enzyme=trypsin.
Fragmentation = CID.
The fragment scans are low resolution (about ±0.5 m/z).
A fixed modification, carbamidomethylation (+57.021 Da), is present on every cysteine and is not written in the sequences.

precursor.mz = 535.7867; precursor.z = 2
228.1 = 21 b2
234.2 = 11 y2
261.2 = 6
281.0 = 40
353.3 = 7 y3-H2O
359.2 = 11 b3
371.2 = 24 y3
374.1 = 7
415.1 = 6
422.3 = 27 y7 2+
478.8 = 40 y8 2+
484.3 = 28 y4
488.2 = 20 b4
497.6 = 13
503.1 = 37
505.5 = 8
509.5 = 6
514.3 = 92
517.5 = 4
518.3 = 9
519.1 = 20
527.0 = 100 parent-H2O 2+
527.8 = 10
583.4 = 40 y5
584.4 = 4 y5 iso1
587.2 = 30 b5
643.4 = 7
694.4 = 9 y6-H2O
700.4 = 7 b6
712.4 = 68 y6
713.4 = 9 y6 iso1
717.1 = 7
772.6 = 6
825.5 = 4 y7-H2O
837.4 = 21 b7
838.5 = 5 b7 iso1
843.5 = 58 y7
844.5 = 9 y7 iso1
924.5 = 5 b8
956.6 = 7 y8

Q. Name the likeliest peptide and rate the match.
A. [Carbamyl]-ALMEVLHSK
Reliability: 85%

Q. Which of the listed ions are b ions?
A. b2, b3, b4, b5, b6, b7 and b8.

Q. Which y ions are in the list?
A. y2, y3, y4, y5, y6, y7 and y8.